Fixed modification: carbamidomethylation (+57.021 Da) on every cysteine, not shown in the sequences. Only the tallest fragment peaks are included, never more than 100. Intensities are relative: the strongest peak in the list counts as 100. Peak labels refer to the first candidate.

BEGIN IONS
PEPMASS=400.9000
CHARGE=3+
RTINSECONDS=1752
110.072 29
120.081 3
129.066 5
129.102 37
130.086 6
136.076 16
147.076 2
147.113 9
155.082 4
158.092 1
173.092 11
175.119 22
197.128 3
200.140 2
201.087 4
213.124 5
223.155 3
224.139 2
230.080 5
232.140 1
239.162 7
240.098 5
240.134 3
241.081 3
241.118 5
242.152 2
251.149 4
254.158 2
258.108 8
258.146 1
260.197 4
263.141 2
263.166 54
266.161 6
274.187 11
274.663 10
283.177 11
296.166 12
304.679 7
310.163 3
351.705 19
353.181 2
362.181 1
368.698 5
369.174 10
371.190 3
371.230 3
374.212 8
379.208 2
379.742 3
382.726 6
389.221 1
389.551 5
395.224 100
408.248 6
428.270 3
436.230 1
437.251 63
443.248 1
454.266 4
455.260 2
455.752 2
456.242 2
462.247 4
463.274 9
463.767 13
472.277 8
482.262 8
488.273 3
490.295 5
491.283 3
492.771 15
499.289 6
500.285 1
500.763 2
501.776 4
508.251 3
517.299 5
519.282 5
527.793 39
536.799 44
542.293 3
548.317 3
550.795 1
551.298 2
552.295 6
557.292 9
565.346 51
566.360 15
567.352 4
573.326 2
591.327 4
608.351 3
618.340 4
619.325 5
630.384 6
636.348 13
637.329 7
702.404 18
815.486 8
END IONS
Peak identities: 175.119 -> y1, 274.187 -> y2, 437.251 -> y3, 565.346 -> y4, 283.177 -> y4^2+, 702.404 -> y5, 351.705 -> y5^2+, 815.486 -> y6, 408.248 -> y6^2+, 472.277 -> y7^2+, 536.799 -> y8^2+, 258.146 -> b2, 499.289 -> b4, 636.348 -> b5, 382.726 -> b6^2+, 158.092 -> y1-17, 548.317 -> y4-17, 274.663 -> y4-17^2+, 463.767 -> y7-17^2+, 527.793 -> y8-18^2+, 240.134 -> b2-18, 241.118 -> b2-17, 369.174 -> b3-17, 482.262 -> b4-17, 618.340 -> b5-18, 619.325 -> b5-17, 310.163 -> b5-17^2+, 374.212 -> b6-17^2+, 608.351 -> a5, 395.224 -> precursor-17^3+, 223.155 -> internal LH-28, 240.098 -> internal EQ-18, 242.152 -> internal QL, 251.149 -> internal LH, 258.108 -> internal EQ, 263.141 -> internal YV, 266.161 -> internal HK, 353.181 -> internal EQL-18, 371.190 -> internal EQL, 379.208 -> internal QLH, 508.251 -> internal EQLH, 110.072 -> immonium H, 136.076 -> immonium Y
Shortlist:
1. KEQLHKYVR (prob. 99%)
Mods: none | Matched intensity: 64% | Source protein: Nuclear distribution protein nudE-like 1 (NDEL1, Q9GZM8) | Protein positions: 108-116 | Taxon: Homo sapiens | Precursor neutral mass: 1199.678 Da

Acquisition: Source species: Homo sapiens. The spectra were recorded with HCD fragmentation.